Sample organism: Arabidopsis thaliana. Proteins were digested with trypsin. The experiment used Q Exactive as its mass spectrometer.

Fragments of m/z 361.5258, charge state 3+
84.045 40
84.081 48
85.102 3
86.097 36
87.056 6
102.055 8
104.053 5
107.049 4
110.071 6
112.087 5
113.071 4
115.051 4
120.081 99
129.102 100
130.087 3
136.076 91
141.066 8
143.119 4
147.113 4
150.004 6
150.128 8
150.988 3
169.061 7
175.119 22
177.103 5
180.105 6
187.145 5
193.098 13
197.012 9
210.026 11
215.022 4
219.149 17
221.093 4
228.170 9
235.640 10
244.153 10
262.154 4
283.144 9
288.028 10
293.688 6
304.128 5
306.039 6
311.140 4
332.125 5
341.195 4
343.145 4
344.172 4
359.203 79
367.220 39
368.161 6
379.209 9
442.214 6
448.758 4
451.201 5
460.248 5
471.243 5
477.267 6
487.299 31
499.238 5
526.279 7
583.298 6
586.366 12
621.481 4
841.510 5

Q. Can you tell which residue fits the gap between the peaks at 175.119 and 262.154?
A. The difference is 87.035, which corresponds to serine (S), residue mass 87.032.

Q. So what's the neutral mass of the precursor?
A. Multiplying (m/z − 1.00728) by 3 gives a neutral mass of 1081.556 Da.

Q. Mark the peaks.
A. F immonium = 120.081; Y immonium = 136.076; y3 = 359.203; K-NH3 immonium = 84.081; E-H2O immonium = 84.045; y6++ = 367.220; y4 = 487.299; y1 = 175.119; int. GY-CO = 193.098; y5 = 586.366; y4-NH3++ = 235.640; y4++ = 244.153; int. YF-CO = 283.144; int. VK = 228.170; a1 = 102.055; b2-H2O = 169.061; y3++ = 180.105; y5++ = 293.688; y8++ = 477.267; int. GYF = 368.161; R-NH3 immonium = 112.087; b3-H2O = 332.125; y3-H2O = 341.195; y2 = 262.154; int. YF = 311.140; y7++ = 448.758; int. GY = 221.093

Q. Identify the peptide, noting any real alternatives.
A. EGYFVKPSR (confidence 99%)

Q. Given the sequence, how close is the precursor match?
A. Error in ppm: -0.1 (calculated m/z 361.5258).

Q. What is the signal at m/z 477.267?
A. m/z 477.267 is y8++: the last 8 residues (GYFVKPSR), charge 2+.